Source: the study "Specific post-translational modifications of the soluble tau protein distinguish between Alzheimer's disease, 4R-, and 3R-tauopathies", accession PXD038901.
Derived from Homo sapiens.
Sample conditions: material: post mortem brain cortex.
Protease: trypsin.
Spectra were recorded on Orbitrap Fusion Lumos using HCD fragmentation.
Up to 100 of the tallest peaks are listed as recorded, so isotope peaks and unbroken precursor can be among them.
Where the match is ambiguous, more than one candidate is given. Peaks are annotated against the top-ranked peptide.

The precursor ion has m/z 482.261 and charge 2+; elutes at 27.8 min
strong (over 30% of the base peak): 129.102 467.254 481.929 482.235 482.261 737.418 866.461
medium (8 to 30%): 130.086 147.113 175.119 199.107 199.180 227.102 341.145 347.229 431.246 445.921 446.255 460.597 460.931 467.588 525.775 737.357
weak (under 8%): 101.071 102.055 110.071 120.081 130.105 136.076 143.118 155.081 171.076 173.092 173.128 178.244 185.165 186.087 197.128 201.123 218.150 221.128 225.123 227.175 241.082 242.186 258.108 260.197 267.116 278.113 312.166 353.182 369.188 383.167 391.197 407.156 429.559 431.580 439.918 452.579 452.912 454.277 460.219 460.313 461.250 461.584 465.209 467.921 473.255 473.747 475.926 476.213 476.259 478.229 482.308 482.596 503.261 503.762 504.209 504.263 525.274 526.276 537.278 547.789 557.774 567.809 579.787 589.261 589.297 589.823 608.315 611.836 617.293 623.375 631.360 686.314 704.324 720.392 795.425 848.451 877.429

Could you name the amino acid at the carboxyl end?
Lysine (K).

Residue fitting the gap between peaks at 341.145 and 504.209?
The interval measures 163.064 and matches tyrosine (Y), residue mass 163.063.

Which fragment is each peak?
102.055 imm. E, 129.102 y_1-H2O, 130.086 y_1-NH3, 130.105 y_1-H2O+i, 136.076 imm. Y, 147.113 y_1, 199.107 a_2, 227.102 b_2, 242.186 y_2-H2O, 260.197 y_2, 341.145 b_3, 347.229 y_3, 391.197 internal NYL, 407.156 internal ENY, 460.313 y_4, 473.255 precursor-H2O(2+), 473.747 precursor-NH3(2+), 476.213 a_4, 478.229 internal NYLS, 482.261 precursor(2+), 504.209 b_4, 589.297 a_5, 617.293 b_5, 623.375 y_5, 686.314 b_6-H2O, 704.324 b_6, 720.392 y_6-NH3, 737.418 y_6, 848.451 y_7-H2O, 866.461 y_7

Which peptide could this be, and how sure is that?
PENYLSIK
ID confidence: confident, 99%